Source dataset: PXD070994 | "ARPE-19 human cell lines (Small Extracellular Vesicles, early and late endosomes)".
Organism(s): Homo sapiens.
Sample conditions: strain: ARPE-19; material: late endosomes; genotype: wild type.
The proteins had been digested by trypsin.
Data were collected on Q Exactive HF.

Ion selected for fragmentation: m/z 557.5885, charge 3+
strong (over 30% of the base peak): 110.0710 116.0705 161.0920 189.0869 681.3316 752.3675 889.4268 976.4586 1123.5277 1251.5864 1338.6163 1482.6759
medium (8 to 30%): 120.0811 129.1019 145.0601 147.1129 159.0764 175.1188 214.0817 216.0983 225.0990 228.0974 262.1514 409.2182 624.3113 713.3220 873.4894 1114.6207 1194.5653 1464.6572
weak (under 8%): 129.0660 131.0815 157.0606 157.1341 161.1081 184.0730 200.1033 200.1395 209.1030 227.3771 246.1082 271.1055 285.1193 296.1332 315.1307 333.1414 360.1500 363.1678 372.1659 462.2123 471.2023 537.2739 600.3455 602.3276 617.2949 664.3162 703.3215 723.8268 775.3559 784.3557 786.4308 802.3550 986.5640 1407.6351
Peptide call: STGSSGAFSHAGSQFSR, almost certain, 99%
Theoretical neutral mass: 1669.7445 Da
Precursor mass error: -0.5 ppm
Share of listed intensity explained: 77%
Backbone bonds with an ion: 15 of 16
Species: Homo sapiens
Neutral mass: 1669.744 Da
Residues the ladder does not order: S1-T2
Identified fragments:
m/z 110.0710: imm. H
m/z 120.0811: imm. F
m/z 129.0660: internal-GA
m/z 131.0815: internal-TG-CO
m/z 145.0601: internal-GS
m/z 159.0764: internal-TG
m/z 161.0920: a2
m/z 175.1188: y1
m/z 189.0869: b2
m/z 209.1030: internal-HA
m/z 216.0983: internal-SQ
m/z 225.0990: internal-SH
m/z 228.0974: b3-H2O
m/z 246.1082: b3
m/z 262.1514: y2
m/z 296.1332: internal-SHA
m/z 315.1307: b4-H2O
m/z 333.1414: b4
m/z 363.1678: internal-SQF
m/z 372.1659: internal-FSH
m/z 409.2182: y3
m/z 537.2739: y4
m/z 617.2949: y12-H2O++
m/z 624.3113: y5
m/z 681.3316: y6
m/z 713.3220: y14++
m/z 752.3675: y7
m/z 889.4268: y8
m/z 976.4586: y9
m/z 1123.5277: y10
m/z 1194.5653: y11
m/z 1251.5864: y12
m/z 1338.6163: y13
m/z 1407.6351: y14-H2O
m/z 1464.6572: y15-H2O
m/z 1482.6759: y15